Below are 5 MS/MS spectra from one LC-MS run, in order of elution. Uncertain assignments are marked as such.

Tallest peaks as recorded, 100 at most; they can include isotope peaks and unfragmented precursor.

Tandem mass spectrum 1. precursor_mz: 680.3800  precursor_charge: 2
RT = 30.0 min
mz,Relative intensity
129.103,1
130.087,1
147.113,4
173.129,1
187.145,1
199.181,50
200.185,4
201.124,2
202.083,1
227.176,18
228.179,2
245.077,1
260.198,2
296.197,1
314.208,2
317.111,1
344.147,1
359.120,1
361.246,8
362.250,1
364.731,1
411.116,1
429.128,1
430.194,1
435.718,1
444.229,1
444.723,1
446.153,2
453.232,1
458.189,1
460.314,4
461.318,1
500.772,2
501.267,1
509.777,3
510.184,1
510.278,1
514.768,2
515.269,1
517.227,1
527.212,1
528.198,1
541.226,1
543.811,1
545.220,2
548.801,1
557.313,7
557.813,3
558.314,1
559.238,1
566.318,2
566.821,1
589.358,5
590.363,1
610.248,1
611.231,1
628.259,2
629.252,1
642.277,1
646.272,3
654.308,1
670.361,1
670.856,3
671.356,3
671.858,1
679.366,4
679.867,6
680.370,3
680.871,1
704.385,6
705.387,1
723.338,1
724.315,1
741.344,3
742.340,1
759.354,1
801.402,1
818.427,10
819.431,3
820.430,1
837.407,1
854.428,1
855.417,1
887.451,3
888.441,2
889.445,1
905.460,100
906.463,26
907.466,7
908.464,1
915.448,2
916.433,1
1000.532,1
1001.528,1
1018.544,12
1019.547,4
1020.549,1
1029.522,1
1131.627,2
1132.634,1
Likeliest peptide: [+43.0058]-GKLLSNDEVTIK
Confidence in the match: 0.98
PTMs: carbamylation on the N-terminus; Monoisotopic mass: 1358.7405 Da; Protein's organism: Homo sapiens
What each peak is:
147.113	y1+
260.198	y2+
361.246	y3+
460.314	y4+
589.358	y5+
704.385	y6+
818.427	y7+
905.460	y8+
453.232	y8++
1018.544	y9+
509.777	y9++
1131.627	y10+
566.318	y10++
129.103	y1-H2O+
130.087	y1-NH3+
801.402	y7-NH3+
887.451	y8-H2O+
888.441	y8-NH3+
444.229	y8-H2O++
444.723	y8-NH3++
1000.532	y9-H2O+
500.772	y9-H2O++
501.267	y9-NH3++
557.313	y10-H2O++
173.129	internal LS-CO
199.181	internal LL-CO
201.124	internal LS
202.083	internal SN
227.176	internal LL
245.077	internal DE
296.197	internal LLS-H2O
314.208	internal LLS
317.111	internal SND
344.147	internal DEV
359.120	internal NDE
430.194	internal LSND
446.153	internal SNDE
458.189	internal NDEV
200.185	internal LL-CO iso1
228.179	internal LL iso1
362.250	y3+ iso1
461.318	y4+ iso1
510.278	y9++ iso1
557.813	y10-H2O++ iso1
558.314	y10-H2O++ iso2
566.821	y10++ iso1
590.363	y5+ iso1
705.387	y6+ iso1
819.431	y7+ iso1
820.430	y7+ iso2
889.445	y8-NH3+ iso1
906.463	y8+ iso1
907.466	y8+ iso2
908.464	y8+ iso3
1001.528	y9-H2O+ iso1
1019.547	y9+ iso1
1020.549	y9+ iso2
1132.634	y10+ iso1

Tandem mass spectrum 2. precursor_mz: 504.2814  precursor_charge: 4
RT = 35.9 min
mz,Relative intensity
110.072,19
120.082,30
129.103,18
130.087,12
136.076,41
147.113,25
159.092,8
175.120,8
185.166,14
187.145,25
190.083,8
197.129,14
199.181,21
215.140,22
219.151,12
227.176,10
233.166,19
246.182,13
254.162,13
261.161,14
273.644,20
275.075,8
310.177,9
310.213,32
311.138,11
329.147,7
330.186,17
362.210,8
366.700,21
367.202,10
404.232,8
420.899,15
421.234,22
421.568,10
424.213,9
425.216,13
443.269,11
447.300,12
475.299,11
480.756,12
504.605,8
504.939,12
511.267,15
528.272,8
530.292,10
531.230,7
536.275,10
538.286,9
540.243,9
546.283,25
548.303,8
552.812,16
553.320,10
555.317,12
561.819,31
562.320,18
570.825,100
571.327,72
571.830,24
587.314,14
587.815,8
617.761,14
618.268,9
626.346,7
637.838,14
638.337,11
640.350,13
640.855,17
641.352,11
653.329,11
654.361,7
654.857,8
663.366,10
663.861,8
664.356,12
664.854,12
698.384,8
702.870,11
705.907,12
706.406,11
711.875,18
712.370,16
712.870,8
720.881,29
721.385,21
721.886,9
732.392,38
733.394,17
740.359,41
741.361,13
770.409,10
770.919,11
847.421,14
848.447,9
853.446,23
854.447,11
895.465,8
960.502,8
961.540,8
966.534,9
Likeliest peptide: LTLFVN[+0.9840]GQPRPLESSQVK
Confidence in the match: 0.98
PTMs: deamidation on N6; Monoisotopic mass: 2013.0895 Da; Protein's organism: Homo sapiens
What each peak is:
147.113	y1+
246.182	y2+
548.303	y5+
570.825	y10++
663.366	y12++
720.881	y13++
770.409	y14++
215.140	b2+
475.299	b4+
129.103	y1-H2O+
130.087	y1-NH3+
530.292	y5-H2O+
561.819	y10-H2O++
626.346	y11-NH3++
654.361	y12-H2O++
654.857	y12-NH3++
711.875	y13-H2O++
197.129	b2-H2O+
310.213	b3-H2O+
555.317	b10-H2O++
187.145	a2+
447.300	a4+
362.210	internal TLF
120.082	imm F
562.320	y10-H2O++ iso1
571.327	y10++ iso1
571.830	y10++ iso2
721.385	y13++ iso1
721.886	y13++ iso2

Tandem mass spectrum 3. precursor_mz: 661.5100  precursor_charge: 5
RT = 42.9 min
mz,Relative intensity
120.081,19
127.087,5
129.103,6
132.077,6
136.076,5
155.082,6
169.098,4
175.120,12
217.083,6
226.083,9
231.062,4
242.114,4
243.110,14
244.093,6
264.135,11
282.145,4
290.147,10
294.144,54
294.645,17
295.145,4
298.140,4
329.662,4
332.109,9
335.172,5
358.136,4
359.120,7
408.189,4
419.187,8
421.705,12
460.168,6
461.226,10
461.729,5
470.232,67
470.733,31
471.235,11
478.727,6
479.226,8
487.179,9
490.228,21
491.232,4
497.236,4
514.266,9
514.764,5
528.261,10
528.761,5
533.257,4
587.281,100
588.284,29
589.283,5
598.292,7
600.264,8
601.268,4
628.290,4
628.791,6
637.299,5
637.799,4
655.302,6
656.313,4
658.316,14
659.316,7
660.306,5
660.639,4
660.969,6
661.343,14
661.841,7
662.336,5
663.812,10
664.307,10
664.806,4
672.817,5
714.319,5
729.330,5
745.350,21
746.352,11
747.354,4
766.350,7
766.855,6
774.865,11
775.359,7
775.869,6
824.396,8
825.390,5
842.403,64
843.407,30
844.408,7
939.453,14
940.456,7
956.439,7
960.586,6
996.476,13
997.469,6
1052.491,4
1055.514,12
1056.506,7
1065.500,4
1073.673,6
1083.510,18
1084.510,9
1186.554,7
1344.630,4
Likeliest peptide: NQDEINKNVMSAFGLTDDQVSGPPSAPAEDR isolated at M+1
Confidence in the match: 0.60
Other possibilities: NQDEINKNVMSAFGLTDDQ[+0.9840]VSGPPSAPAEDR (confidence 0.30)
The 1 Da shift has two readings: isotope or deamidation.
Protein's organism: Homo sapiens
What each peak is, assuming the first:
175.120	y1+
290.147	y2+
419.187	y3+
490.228	y4+
587.281	y5+
294.144	y5++
658.316	y6+
329.662	y6++
745.350	y7+
939.453	y9+
470.232	y9++
996.476	y10+
1083.510	y11+
243.110	b2+
358.136	b3+
487.179	b4+
600.264	b5+
842.403	b7+
421.705	b7++
956.439	b8+
478.727	b8++
1055.514	b9+
528.261	b9++
1186.554	b10+
637.299	b11++
1344.630	b12+
672.817	b12++
774.865	b14++
461.226	y9-H2O++
1065.500	y11-H2O+
533.257	y11-H2O++
226.083	b2-NH3+
824.396	b7-H2O+
628.290	b11-H2O++
663.812	b12-H2O++
766.350	b14-NH3++
127.087	internal GP-CO
155.082	internal GP
169.098	internal AP
217.083	internal TD
231.062	internal DD
242.114	internal SGP
244.093	internal QD
264.135	internal PPS-H2O
282.145	internal PPS
298.140	internal PAE
332.109	internal TDD
359.120	internal DDQ
460.168	internal TDDQ
120.081	imm F
294.645	y5++ iso1
295.145	y5++ iso2
461.729	y9-H2O++ iso1
470.733	y9++ iso1
471.235	y9++ iso2
479.226	b8++ iso1
491.232	y4+ iso1
528.761	b9++ iso1
588.284	y5+ iso1
589.283	y5+ iso2
601.268	b5+ iso1
628.791	b11-H2O++ iso1
637.799	b11++ iso1
659.316	y6+ iso1
746.352	y7+ iso1
747.354	y7+ iso2
766.855	b14-NH3++ iso1
843.407	b7+ iso1
844.408	b7+ iso2
940.456	y9+ iso1
1084.510	y11+ iso1

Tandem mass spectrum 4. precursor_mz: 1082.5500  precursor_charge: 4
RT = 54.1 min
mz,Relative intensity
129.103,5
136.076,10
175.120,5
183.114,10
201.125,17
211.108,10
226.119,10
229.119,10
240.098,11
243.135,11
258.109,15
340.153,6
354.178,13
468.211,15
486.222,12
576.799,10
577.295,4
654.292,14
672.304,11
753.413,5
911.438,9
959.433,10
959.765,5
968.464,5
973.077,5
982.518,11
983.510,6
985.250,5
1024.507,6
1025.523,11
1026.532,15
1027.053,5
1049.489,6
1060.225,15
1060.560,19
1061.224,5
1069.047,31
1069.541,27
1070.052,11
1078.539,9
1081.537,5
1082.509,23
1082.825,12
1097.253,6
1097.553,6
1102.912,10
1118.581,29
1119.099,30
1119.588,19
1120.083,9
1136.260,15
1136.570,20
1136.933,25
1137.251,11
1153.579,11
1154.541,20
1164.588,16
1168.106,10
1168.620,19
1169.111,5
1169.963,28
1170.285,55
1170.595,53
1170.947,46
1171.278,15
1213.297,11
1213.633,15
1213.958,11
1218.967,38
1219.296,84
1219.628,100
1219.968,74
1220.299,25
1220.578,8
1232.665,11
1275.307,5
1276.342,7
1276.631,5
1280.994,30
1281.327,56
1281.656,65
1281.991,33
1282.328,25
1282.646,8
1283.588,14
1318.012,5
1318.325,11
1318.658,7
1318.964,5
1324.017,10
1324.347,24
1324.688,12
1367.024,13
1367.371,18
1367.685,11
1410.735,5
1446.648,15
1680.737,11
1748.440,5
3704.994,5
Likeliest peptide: EVEQWFTTQTEELNKQVVSSSEQLQSYQAEIIELRR isolated at M+1
Confidence in the match: 0.85
PTMs: none; Monoisotopic mass: 4325.1452 Da; Protein's organism: Homo sapiens
What each peak is:
175.120	y1+
753.413	y12++
1025.523	y17++
1069.047	y18++
1118.581	y19++
1168.106	y20++
1136.260	y29+++
1218.967	y31+++
1280.994	y32+++
229.119	b2+
486.222	b4+
672.304	b5+
211.108	b2-H2O+
340.153	b3-H2O+
468.211	b4-H2O+
654.292	b5-H2O+
201.125	a2+
136.076	imm Y
1069.541	y18++ iso1
1219.296	y31+++ iso1
1219.628	y31+++ iso2
1219.968	y31+++ iso3
1281.327	y32+++ iso1
1281.656	y32+++ iso2
1281.991	y32+++ iso3

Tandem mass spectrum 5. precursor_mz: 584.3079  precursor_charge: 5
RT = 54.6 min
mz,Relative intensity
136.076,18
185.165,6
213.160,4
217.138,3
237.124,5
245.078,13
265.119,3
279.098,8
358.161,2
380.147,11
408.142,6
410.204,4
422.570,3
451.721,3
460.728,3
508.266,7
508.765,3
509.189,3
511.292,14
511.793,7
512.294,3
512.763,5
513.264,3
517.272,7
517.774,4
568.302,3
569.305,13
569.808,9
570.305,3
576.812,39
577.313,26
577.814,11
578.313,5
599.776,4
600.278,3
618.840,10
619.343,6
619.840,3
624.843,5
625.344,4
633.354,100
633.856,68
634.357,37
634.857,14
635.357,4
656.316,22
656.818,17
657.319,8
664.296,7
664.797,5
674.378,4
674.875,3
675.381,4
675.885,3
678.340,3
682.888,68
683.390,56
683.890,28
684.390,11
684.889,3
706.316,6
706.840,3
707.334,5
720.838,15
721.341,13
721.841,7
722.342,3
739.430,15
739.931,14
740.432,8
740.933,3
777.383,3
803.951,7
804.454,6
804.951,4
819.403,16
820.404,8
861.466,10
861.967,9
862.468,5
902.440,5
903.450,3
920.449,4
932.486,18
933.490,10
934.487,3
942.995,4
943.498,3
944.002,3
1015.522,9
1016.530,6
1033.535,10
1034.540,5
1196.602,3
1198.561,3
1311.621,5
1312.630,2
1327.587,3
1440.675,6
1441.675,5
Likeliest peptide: IPIHNEDITYDELVLMMQRVFRGK
Confidence in the match: 0.98
PTMs: none; Monoisotopic mass: 2916.4990 Da; Protein's organism: Homo sapiens
What each peak is:
511.292	y8++
576.812	y9++
633.354	y10++
422.570	y10+++
682.888	y11++
739.430	y12++
803.951	y13++
861.466	y14++
942.995	y15++
819.403	b7+
410.204	b7++
932.486	b8+
1033.535	b9+
517.272	b9++
1196.602	b10+
1311.621	b11+
656.316	b11++
1440.675	b12+
720.838	b12++
777.383	b13++
568.302	y9-NH3++
624.843	y10-NH3++
674.378	y11-NH3++
1015.522	b9-H2O+
508.266	b9-H2O++
185.165	internal LV-CO
213.160	internal LV
237.124	internal TY-CO
245.078	internal ED
265.119	internal TY
279.098	internal YD
358.161	internal EDI
380.147	internal TYD
408.142	internal YDE
509.189	internal TYDE
706.316	internal PIHNED
136.076	imm Y
508.765	b9-H2O++ iso1
511.793	y8++ iso1
512.294	y8++ iso2
517.774	b9++ iso1
577.313	y9++ iso1
577.814	y9++ iso2
578.313	y9++ iso3
625.344	y10-NH3++ iso1
633.856	y10++ iso1
634.357	y10++ iso2
634.857	y10++ iso3
656.818	b11++ iso1
657.319	b11++ iso2
674.875	y11-NH3++ iso1
675.381	y11-NH3++ iso2
675.885	y11-NH3++ iso3
683.390	y11++ iso1
683.890	y11++ iso2
684.390	y11++ iso3
721.341	b12++ iso1
721.841	b12++ iso2
722.342	b12++ iso3
739.931	y12++ iso1
740.432	y12++ iso2
740.933	y12++ iso3
804.454	y13++ iso1
804.951	y13++ iso2
820.404	b7+ iso1
861.967	y14++ iso1
862.468	y14++ iso2
933.490	b8+ iso1
934.487	b8+ iso2
943.498	y15++ iso1
944.002	y15++ iso2
1016.530	b9-H2O+ iso1
1034.540	b9+ iso1
1312.630	b11+ iso1
1441.675	b12+ iso1

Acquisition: Sample origin: Homo sapiens. The peptides come from proteins digested with trypsin. The technique used to fragment the peptides was HCD.